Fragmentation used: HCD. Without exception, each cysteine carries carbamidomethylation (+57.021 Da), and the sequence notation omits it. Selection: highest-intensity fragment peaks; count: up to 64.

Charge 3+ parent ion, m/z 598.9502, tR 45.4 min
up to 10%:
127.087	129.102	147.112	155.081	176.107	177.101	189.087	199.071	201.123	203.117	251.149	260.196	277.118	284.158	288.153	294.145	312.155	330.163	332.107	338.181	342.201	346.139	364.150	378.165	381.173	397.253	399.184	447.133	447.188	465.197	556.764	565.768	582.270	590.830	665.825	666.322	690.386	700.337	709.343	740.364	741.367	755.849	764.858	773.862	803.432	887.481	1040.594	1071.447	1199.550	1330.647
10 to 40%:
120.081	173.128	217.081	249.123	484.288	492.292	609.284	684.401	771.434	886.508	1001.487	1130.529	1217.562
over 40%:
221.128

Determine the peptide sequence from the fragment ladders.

The neutral mass is 1793.829 Da for the 3+ precursor at m/z 598.9502.

y series, reading in from the C-terminus, initial value water plus a proton (19.018):
y1 147.112: +128.094 = K
y2 260.196: +113.084 = L/I
y3 397.253: +137.057 = H
y4 484.288: +87.035 = S
y6 684.401: +200.113 = possibly L/I + S, or T + V
y7 771.434: +87.033 = S
y9 1001.487: +230.053 = perhaps D + D
y10 1130.529: +129.042 = E
y11 1217.562: +87.033 = S
y12 1330.647: +113.085 = L/I
Whole peptide (MH+) minus the last y ion: 464.19 = a stretch of undetermined residues

b series, N-terminal end first, starting from the mass of a proton (1.007):
b2 249.123: +248.116 = possibly F + T
b3 378.165: +129.042 = E
b4 465.197: +87.032 = S

Combined: <gap 248.116>ESLSE<gap 230.053>S<gap 200.113>SHLK. These steps give only the mass of each gap. Leu and Ile weigh the same, so both are written L.

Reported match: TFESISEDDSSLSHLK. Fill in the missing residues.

TF accounts for the 248.116 gap (calc. 248.116).
DD accounts for the 230.053 gap (calc. 230.054).
SL accounts for the 200.113 gap (calc. 200.116).
The peptide's calculated mass is 1793.832 Da.

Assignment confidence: 0.99
Peak assignments: y1 (147.112) | y2 (260.196) | y3 (397.253) | y4 (484.288) | y6 (684.401) | y7 (771.434) | y9 (1001.487) | y10 (1130.529) | y10²⁺ (565.768) | y11 (1217.562) | y11²⁺ (609.284) | y12 (1330.647) | y12²⁺ (665.825) | y13²⁺ (709.343) | y14²⁺ (773.862) | b2 (249.123) | b3 (378.165) | b4 (465.197) | y1-H2O (129.102) | y10-H2O²⁺ (556.764) | y11-H2O (1199.550) | y13-H2O²⁺ (700.337) | y14-H2O²⁺ (764.858) | b4-H2O (447.188) | a2 (221.128) | internal-SI-CO (173.128) | internal-ES-CO (189.087) | internal-ES-H2O (199.071) | internal-SI (201.123) | internal-ES (217.081) | internal-HL (251.149) | internal-FE (277.118) | internal-SIS (288.153) | internal-ESI-H2O (312.155) | internal-ESI (330.163) | internal-SED (332.107) | internal-LSH (338.181) | internal-FES-H2O (346.139) | internal-FES (364.150) | internal-SEDD (447.133) | imm. F (120.081) | y12²⁺ 13C (666.322)